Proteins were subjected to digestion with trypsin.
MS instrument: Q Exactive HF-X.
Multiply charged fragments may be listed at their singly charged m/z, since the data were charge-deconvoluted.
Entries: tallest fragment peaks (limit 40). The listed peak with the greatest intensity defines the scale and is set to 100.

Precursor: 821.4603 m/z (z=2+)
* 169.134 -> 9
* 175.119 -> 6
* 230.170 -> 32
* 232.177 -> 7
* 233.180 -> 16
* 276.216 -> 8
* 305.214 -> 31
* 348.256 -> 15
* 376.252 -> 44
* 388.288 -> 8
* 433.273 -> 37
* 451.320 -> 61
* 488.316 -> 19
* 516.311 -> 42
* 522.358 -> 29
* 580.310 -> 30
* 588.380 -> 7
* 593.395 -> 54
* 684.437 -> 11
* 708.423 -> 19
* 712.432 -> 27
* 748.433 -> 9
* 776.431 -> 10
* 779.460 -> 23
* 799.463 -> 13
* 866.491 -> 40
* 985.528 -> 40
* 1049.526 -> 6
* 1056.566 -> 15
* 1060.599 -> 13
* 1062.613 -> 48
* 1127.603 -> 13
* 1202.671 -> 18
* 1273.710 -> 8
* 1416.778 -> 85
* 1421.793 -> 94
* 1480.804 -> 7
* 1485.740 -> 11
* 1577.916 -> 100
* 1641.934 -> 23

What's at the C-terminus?
K (lysine).

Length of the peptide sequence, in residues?
Residue count: 11.

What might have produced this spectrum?
[+304.2071]-AGM[+15.9949]PVSADAAK[+304.2071]
Confidence: 0.99

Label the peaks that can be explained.
y1 at 451.320 | y3 at 593.395 | y8 at 1062.613 | b1 at 376.252 | b3-CH4SO at 516.311 | y6 at 866.491 | b8-CH4SO at 985.528 | b2 at 433.273 | tag ion at 305.214 | b3 at 580.310 | y2 at 522.358 | b5-CH4SO at 712.432 | y5 at 779.460 | y4 at 708.423 | y10-CH4SO at 1202.671 | b9-CH4SO at 1056.566 | a1 at 348.256 | b6-CH4SO at 799.463 | b10-CH4SO at 1127.603 | b5 at 776.431 | a5 at 748.433 | b8 at 1049.526

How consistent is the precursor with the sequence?
Taking 821.4599 as the calculated m/z, the error equals +0.5 ppm.

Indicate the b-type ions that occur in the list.
b1, b2, b3, b5 and b8.

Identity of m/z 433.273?
The ion at m/z 433.273 is b2, corresponding to the first 2 residues (AG), charge 1+.